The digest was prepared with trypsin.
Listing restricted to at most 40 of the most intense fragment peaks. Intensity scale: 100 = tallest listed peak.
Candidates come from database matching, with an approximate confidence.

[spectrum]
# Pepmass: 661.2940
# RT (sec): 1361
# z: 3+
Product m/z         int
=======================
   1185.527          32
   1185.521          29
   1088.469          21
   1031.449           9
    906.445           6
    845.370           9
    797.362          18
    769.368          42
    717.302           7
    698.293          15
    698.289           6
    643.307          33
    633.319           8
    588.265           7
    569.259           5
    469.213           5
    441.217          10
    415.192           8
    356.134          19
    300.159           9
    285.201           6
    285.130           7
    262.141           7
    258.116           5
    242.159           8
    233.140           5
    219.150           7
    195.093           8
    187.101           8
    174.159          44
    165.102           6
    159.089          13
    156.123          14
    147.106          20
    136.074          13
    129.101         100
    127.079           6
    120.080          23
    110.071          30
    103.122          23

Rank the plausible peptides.
HGMKDEVPGWQEYYDK
Probability correct: 99%

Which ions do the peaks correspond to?
110.071 -> imm(H), 129.101 -> y(1)-H2O, 136.074 -> imm(Y), 262.141 -> y(2), 285.130 -> b(5)²⁺, 588.265 -> y(4), 698.293 -> b(6), 769.368 -> a(7), 797.362 -> b(7), 845.370 -> y(6), 1031.449 -> y(7), 1088.469 -> y(8), 1185.521 -> y(9)

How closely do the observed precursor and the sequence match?
The calculated value is m/z 661.2965, and the resulting error is -3.8 ppm.

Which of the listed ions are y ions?
y2, y4, y6, y7, y8 and y9.

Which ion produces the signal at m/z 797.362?
m/z 797.362 is due to b(7), that is, the first 7 residues (HGMKDEV), charge 1+.